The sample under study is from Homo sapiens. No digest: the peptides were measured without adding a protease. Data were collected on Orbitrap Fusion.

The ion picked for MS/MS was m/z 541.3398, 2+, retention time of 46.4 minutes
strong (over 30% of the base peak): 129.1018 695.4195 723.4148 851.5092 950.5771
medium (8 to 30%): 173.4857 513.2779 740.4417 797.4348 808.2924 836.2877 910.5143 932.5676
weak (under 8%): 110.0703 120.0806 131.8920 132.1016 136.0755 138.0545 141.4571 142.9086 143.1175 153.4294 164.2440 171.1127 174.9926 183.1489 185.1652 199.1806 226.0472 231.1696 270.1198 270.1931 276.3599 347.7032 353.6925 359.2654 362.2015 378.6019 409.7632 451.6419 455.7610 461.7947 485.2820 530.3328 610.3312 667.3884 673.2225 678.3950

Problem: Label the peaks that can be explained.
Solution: 132.1016: y1 +L; 231.1696: y2 +V; 359.2654: y3 +K; 270.1931: b2 +RL; 513.2779: b4 +NE; 610.3312: b5 +P; 723.4148: b6 +I; 851.5092: b7 +K; 950.5771: b8 +V; 932.5676: b8-H2O; 485.2820: a4; 695.4195: a6

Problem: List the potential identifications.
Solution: {"RLNEPIKVL": "very strong"}

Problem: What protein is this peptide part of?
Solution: Structural maintenance of chromosomes protein 4 (SMC4, Q9NTJ3), residues 262 to 270.

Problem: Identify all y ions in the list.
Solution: y1, y2 and y3.